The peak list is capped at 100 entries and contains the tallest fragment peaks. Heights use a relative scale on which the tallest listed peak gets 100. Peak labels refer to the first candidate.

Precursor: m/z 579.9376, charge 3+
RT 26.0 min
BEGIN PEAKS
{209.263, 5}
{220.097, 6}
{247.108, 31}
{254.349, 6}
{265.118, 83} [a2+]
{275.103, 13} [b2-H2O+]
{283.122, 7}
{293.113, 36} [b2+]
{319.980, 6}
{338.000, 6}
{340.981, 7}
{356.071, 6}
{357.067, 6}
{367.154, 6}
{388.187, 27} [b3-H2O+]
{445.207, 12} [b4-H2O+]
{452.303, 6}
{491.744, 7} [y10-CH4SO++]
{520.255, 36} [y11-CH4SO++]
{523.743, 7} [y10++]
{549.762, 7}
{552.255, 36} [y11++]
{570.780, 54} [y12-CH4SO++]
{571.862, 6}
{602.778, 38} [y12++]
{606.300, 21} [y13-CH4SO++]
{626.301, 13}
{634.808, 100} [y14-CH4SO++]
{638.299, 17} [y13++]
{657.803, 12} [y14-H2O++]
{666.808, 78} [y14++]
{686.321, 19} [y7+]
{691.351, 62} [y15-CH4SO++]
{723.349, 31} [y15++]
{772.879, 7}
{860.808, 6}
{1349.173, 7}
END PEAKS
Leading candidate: EYLGATGGM(ox)RPQGGGDR, 0.90
Formula: C70H112N24O26S
Theoretical neutral mass: 1736.7900 Da
Explained intensity: 83%
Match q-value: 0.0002
Precursor neutral mass: 1736.791 Da
Residues whose order the peaks leave open: E1-Y2, G8-R10, P11-R17

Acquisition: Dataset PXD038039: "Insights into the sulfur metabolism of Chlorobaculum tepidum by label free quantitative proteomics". The sample was sourced from Chlorobaculum tepidum TLS. Experimental condition: material: extracellular sulfur globules; time: 40 hours post incubation. The peptides result from digestion with trypsin. The spectra were recorded with HCD fragmentation.